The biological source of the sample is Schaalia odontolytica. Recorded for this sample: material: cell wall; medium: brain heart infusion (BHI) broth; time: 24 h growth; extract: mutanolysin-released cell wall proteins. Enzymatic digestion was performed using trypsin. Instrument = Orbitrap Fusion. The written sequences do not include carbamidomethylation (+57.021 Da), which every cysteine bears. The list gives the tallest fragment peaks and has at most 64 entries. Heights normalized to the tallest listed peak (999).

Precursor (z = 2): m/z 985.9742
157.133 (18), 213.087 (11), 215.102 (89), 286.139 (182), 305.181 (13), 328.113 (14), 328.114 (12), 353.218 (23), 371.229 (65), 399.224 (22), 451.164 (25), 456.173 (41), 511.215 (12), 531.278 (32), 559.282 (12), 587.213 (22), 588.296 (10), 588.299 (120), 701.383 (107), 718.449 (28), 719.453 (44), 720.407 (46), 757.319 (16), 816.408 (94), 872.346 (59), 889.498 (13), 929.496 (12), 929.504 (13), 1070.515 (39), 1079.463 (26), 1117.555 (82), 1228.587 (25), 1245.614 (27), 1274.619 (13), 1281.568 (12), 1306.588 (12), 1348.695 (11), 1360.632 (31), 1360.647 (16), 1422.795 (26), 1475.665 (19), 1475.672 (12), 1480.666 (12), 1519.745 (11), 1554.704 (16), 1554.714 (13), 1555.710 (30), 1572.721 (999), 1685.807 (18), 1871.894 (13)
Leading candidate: VDAIPDDQMGLDIGPESAK
Probability correct: 0.99
Not ruled out: none in contention
Modifications: none | Monoisotopic mass: 1969.9303 Da | Mass error: +1.8 ppm | Bond coverage: 13 of 18 | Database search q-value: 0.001 | Protein match: Phosphoglycerate kinase (pgk, A0A0V8RR38) | Position in protein: 286-304 | Organism: Schaalia odontolytica
Annotation: y3 = 305.181, y5 = 531.278, y6 = 588.299, y7 = 701.383, y8 = 816.408, y9 = 929.496, y11 = 1117.555, y11^2 = 559.282, y12 = 1245.614, y13 = 1360.647, y14 = 1475.665, y15 = 1572.721, y16 = 1685.807, b2 = 215.102, b3 = 286.139, b4 = 399.224, y12-NH3 = 1228.587, y15-H2O = 1554.714, a4 = 371.229, int(PD) = 213.087, int(PDD) = 328.114, int(PDDQ) = 456.173, int(PDDQM) = 587.213